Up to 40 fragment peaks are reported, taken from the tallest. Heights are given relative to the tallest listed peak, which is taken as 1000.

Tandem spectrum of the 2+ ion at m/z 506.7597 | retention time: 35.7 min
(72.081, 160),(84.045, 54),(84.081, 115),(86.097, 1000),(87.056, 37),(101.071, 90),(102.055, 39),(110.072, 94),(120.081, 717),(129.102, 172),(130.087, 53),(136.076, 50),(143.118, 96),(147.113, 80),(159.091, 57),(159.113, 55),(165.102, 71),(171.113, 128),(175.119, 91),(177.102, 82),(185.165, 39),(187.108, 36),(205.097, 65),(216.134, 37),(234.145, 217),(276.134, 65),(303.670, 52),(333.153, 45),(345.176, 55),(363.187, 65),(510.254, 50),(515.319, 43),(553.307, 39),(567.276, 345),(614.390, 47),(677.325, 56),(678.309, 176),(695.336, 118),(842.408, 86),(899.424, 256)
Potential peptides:
  LGFQGFESK (99%)
Mods: none
Molecular formula: C47H69N11O14
Theoretical neutral mass: 1011.5025 Da
Matched intensity: 83%
Bonds covered: 8 of 8
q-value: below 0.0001
Precursor neutral mass: 1011.505 Da
Fragment assignments: imm. E-H2O (84.045) | imm. K-NH3 (84.081) | imm. L/I (86.097) | imm. Q (101.071) | imm. E (102.055) | imm. F (120.081) | y1-H2O (129.102) | y1-NH3 (130.087) | a2 (143.118) | y1 (147.113) | b2 (171.113) | internal-GF-CO (177.102) | internal-GF (205.097) | y2-H2O (216.134) | y2 (234.145) | internal-FQ (276.134) | internal-GFQ (333.153) | y3-H2O (345.176) | y3 (363.187) | y4 (510.254) | y5 (567.276) | y6-H2O (677.325) | y6-NH3 (678.309) | y6 (695.336) | y7 (842.408) | y8 (899.424)

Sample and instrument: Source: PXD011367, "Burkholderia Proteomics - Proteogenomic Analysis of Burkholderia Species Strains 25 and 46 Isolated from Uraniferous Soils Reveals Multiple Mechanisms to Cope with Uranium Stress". The sample under study is from Burkholderia sp. H5.7(2011). Sample conditions: strain: SRS-46; genome: SAMN08567954; material: cells; treatment: uranyl nitrate; dose: 1000 µM uranium; time: 1 day; medium: 4 M medium with 0.04% yeast extract. Digestion of the proteins employed trypsin. MS/MS acquired on Q Exactive.